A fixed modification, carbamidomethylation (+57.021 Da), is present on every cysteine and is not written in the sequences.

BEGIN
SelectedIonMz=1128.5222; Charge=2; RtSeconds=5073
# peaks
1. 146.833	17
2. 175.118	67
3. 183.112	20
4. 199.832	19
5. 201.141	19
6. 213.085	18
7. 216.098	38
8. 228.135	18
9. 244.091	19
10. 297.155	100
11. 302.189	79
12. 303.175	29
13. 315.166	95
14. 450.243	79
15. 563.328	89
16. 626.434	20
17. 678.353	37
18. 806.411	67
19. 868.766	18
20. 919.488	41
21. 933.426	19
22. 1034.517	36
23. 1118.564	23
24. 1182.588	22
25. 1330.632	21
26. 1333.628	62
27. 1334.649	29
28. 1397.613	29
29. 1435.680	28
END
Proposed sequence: VTNLSENTSEM[Oxidation]DLQDLFQR (prob. 99%)
Mods: oxidation on M11 | Precursor mass error: -3.4 ppm | Share of listed intensity explained: 71% | Backbone bonds with an ion: 10 of 18 | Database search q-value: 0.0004 | Protein's organism: Phaeodactylum tricornutum
Peak assignments:
  175.118 y1
  303.175 y2
  450.243 y3
  563.328 y4
  678.353 y5
  806.411 y6
  919.488 y7
  1034.517 y8
  1397.613 y11
  315.166 b3
  1333.628 y11-CH4SO
  183.112 b2-H2O
  297.155 b3-H2O
  216.098 internal-TN
  228.135 internal-NL
  244.091 internal-EN

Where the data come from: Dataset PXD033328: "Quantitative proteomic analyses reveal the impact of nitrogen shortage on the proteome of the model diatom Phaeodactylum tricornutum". Species of origin: Phaeodactylum tricornutum. Recorded for this sample: strain: Pt1 CCMP2561; material: cells; time: 7 days. The protease here was trypsin. Peptides were fragmented with HCD and the spectra were recorded on Q Exactive HF.